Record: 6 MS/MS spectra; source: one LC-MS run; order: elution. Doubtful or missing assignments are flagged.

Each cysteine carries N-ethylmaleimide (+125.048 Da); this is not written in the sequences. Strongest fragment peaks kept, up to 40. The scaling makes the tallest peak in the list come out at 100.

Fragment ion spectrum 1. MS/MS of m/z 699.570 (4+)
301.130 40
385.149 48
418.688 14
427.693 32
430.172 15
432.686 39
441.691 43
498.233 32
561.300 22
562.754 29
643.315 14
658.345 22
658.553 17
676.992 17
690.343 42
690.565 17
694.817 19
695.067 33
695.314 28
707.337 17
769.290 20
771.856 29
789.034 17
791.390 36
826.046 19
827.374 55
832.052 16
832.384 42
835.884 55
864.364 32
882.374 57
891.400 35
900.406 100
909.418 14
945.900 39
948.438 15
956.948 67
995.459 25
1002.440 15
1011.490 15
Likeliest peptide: YHEHDSLLEQEEHENLTEEERK via the M+1 peak (99%)
Protein match: Transcriptional regulator ATRX homolog (XNP, Q9GQN5) | Residues: 1123-1144
Peak assignments:
b2+	301.130
b6++	385.149
b3+	430.172
b7-H2O++	432.686
b7++	441.691
b8++	498.233
y4+	561.300
b9++	562.754
y21++++	658.553
y5+	690.343
parent-H2O++++	694.817
parent-NH3++++	695.067
parent-NH3++++ isotope	695.314
y11++	707.337
b6+	769.290
y12++	771.856
y19+++	789.034
y6+	791.390
y13-NH3++	827.374
y20+++	832.052
y20+++ isotope	832.384
y13++	835.884
b7-H2O+	864.364
b7+	882.374
y14-H2O++	891.400
y14++	900.406
b15++	945.900
y15-NH3++	948.438
y15++	956.948
b8+	995.459
b16++	1002.440

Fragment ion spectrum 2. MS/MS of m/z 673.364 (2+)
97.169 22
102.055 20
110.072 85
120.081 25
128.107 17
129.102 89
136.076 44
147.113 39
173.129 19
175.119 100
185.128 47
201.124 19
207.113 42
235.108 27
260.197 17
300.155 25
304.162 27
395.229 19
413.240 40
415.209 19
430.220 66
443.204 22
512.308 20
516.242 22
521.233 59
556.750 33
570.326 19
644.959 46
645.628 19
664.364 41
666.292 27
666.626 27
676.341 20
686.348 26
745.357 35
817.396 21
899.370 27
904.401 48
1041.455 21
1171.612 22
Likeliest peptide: [+42.0106]-AVSIVYPNRER (85%)
Protein match: Eukaryotic translation initiation factor 3 subunit A (eIF3a, Q9VN25) | Residues: 536-546
Peak assignments:
immonium E	102.055
immonium Y	136.076
y1+	175.119
a2+	185.128
b3+	300.155
y2+	304.162
b4-H2O+	395.229
b4+	413.240
b5+	512.308
parent-H2O++	664.364
y6-NH3+	817.396
b10+	1171.612

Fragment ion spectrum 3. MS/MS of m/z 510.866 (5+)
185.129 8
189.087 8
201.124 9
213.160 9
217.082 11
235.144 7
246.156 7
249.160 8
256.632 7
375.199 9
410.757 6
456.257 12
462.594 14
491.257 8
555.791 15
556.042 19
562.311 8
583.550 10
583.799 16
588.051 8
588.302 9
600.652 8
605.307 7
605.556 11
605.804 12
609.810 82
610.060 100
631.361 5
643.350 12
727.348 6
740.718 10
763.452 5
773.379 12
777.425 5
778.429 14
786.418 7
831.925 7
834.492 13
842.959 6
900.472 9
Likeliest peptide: ISEYEKDLGEYRLLISQHEAR via the M+1 peak (99%)
Protein match: Kinesin heavy chain (Khc, P17210) | Residues: 646-666
Peak assignments:
b2+	201.124
y2+	246.156
y4++	256.632
y3+	375.199
y11+++	462.594
y14+++	562.311
y15+++	600.652
y16+++	643.350
y6+	727.348
y18+++	740.718
y13++	786.418
y14++	842.959
y15++	900.472

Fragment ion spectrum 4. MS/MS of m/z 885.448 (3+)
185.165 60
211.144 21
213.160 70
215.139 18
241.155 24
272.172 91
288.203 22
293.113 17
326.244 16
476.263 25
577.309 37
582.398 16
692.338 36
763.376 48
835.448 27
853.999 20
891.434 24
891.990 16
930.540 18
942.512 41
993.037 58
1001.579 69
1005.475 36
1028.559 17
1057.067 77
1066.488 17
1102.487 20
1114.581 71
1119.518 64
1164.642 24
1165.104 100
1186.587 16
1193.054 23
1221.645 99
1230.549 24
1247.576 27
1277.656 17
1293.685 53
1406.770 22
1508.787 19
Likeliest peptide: KAVLGLYNAAYELQNNQADTGFPR via the M+1 peak (99%)
Protein match: Membrane-associated protein Hem (Hem, P55162) | Residues: 149-172
Peak assignments:
int VL-CO	185.165
int VL	213.160
y2+	272.172
int YE	293.113
y4+	476.263
y5+	577.309
b6+	582.398
y6+	692.338
y7+	763.376
y8+	891.434
b9+	930.540
b10+	1001.579
y9+	1005.475
y10-NH3+	1102.487
y10+	1119.518
b11+	1164.642
y11-NH3+	1230.549
y11+	1247.576
b12+	1293.685
b13+	1406.770

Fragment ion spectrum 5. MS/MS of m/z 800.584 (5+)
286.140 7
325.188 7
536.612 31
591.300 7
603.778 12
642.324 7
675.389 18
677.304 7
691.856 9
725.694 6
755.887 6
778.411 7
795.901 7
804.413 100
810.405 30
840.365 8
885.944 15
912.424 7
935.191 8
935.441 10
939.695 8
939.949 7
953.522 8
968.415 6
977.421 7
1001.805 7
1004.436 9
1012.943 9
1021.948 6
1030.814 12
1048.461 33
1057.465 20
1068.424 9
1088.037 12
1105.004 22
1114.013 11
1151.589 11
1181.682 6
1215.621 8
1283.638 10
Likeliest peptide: ELQESHTCVTNRDVM[+15.9949]SAALYPQVTNDFLNFREK via the M+2 peak (85%)
Peak assignments:
int PQV	325.188
y13+++	536.612
y10++	642.324
y11++	691.856
y12++	755.887
y13-NH3++	795.901
y13++	804.413
y14++	885.944
y7+	953.522
b16-H2O++	977.421
b17-H2O++	1012.943
b17++	1021.948
b18-H2O++	1048.461
b18++	1057.465
b19-H2O++	1105.004
b19++	1114.013
y10+	1283.638

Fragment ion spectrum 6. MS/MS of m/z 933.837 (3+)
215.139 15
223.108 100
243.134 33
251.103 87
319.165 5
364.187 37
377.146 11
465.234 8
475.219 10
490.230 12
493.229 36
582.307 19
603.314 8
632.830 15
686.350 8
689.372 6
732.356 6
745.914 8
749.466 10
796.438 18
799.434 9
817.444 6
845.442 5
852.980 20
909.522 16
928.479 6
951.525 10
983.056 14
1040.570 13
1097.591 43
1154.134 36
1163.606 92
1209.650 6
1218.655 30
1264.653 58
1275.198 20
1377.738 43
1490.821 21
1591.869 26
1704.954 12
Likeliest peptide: VVITVGDGPGFYTTRILSTMLSEAIR via the M+3 peak (45%)
Peak assignments:
y13++	745.914
y14++	796.438
y13+	1490.821
y14+	1591.869

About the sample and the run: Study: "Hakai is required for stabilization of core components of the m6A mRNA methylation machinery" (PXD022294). The sample material stems from Drosophila melanogaster. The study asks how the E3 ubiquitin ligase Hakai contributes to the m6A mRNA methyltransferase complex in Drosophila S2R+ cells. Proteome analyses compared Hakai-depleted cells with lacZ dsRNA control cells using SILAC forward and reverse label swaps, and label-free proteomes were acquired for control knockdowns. Sample details: strain: S2R+; material: cells; genotype: control knockdown (lacZ dsRNA). Digestion protease: trypsin. Instrument: Q Exactive Plus, HCD.